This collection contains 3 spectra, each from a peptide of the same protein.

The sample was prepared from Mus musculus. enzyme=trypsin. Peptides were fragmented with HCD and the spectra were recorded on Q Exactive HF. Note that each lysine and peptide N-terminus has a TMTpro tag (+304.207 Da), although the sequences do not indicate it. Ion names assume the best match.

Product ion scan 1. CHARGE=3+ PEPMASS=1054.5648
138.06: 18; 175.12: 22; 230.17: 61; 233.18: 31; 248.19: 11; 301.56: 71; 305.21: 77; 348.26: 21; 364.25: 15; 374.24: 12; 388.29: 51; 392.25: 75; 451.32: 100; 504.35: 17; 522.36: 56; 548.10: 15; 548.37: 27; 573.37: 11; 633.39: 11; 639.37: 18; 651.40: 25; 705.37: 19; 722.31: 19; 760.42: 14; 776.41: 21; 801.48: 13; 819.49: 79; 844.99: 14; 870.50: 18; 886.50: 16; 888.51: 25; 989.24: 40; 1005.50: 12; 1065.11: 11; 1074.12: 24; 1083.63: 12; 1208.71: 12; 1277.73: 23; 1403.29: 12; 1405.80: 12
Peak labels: y1 = 451.32 | y2 = 522.36 | y3 = 651.40 | y5 = 819.49 | b1 = 392.25 | b4 = 705.37 | b5 = 776.41 | b6 = 1208.71 | y2-H2O = 504.35 | y3-H2O = 633.39 | y5-H2O = 801.48 | y6-H3PO4 = 888.51 | y11-H3PO4++ = 844.99 | b7-H3PO4 = 1277.73 | b7-H3PO4++ = 639.37 | a1 = 364.25 | intact tag = 305.21
Candidate sequences:
- SPSEAKS[Phospho]PAEAKS[Phospho]PAEAK (0.99)

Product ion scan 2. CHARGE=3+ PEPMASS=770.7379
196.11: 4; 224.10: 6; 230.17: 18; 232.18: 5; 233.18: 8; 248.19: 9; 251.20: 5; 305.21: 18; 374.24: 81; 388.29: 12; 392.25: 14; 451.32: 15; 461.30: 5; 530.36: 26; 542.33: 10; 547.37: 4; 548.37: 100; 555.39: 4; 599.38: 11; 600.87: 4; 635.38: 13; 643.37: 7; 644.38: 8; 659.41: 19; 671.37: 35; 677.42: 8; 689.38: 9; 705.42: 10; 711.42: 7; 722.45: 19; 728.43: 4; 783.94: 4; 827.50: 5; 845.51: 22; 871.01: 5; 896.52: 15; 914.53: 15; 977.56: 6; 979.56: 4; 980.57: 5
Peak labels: y1 = 451.32 | y2 = 548.37 | y3 = 677.42 | y5 = 845.51 | y2-H2O = 530.36 | y3-H2O = 659.41 | y5-H2O = 827.50 | y6-H3PO4 = 914.53 | y8-H3PO4++ = 722.45 | y11-H3PO4++ = 871.01 | b3-H3PO4 = 542.33 | b4-H3PO4 = 671.37 | b6-H3PO4++ = 600.87 | intact tag = 305.21
Candidate sequences:
- S[Phospho]PAEPKS[Phospho]PAEPK (0.99)

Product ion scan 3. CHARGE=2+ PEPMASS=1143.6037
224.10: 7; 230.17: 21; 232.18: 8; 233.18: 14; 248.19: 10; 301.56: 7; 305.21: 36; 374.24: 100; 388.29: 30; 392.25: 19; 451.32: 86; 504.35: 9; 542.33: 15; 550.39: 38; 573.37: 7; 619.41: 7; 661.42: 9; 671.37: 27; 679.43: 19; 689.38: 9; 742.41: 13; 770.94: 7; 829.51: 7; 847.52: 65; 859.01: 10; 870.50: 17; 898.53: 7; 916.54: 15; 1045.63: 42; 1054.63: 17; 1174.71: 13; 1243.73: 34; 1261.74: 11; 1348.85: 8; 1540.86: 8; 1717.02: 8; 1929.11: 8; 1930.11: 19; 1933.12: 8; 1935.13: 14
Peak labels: y1 = 451.32 | y2 = 550.39 | y3 = 679.43 | y5 = 847.52 | y3-H2O = 661.42 | y5-H2O = 829.51 | y6-H3PO4 = 916.54 | y7-H3PO4 = 1348.85 | y11-H3PO4 = 1717.02 | y11-H3PO4++ = 859.01 | b3-H3PO4 = 542.33 | b4-H3PO4 = 671.37 | b5-H3PO4 = 742.41 | b6-H3PO4 = 1174.71 | int AK = 504.35 | intact tag = 305.21
Candidate sequences:
- S[Phospho]PAEAKS[Phospho]PAEVK (0.99)

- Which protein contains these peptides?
  Neurofilament heavy polypeptide (Nefh, P19246).

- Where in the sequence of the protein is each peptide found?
  SPAEPKSPAEPK (559-570), SPSEAKSPAEAKSPAEAK (595-612), SPAEAKSPAEVK (667-678).

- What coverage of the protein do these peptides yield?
  42 of the 1090 residues, or 4%.